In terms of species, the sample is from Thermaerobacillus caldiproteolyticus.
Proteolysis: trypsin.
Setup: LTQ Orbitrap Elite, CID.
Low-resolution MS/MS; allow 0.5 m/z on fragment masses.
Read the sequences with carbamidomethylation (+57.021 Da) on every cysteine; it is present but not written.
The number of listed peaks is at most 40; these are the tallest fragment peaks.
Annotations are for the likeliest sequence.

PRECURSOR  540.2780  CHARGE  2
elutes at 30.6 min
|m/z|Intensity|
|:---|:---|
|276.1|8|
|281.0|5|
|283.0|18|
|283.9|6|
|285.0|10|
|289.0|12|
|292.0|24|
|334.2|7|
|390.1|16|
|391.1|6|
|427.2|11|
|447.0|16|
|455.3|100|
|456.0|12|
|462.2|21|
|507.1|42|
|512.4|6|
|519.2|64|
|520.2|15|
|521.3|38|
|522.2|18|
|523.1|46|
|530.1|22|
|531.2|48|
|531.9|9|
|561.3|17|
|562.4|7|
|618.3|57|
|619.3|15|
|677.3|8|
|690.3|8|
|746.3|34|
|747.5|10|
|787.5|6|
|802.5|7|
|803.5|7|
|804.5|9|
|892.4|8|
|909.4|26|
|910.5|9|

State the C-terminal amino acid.
Arginine (R)

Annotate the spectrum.
y2 276.1
y3 390.1
y4 519.2
y5 618.3
y6 746.3
y7 909.4
y7²⁺ 455.3
b3 334.2
b4 462.2
b5 561.3
b6 690.3
b7 804.5
y7-NH3 892.4
b7-NH3 787.5
prec-H2O²⁺ 531.2
y3+i 391.1
y4+i 520.2
b5+i 562.4
y5+i 619.3
y6+i 747.5
y7+i 910.5

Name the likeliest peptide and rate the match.
VAYQVENTR
Confidence: 0.99

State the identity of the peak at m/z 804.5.
The annotation at m/z 804.5 is b7, which stands for the first 7 residues (VAYQVEN), charge 1+.

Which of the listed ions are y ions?
y2, y3, y4, y5, y6 and y7.

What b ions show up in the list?
b3, b4, b5, b6 and b7.

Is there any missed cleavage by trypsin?
No, none.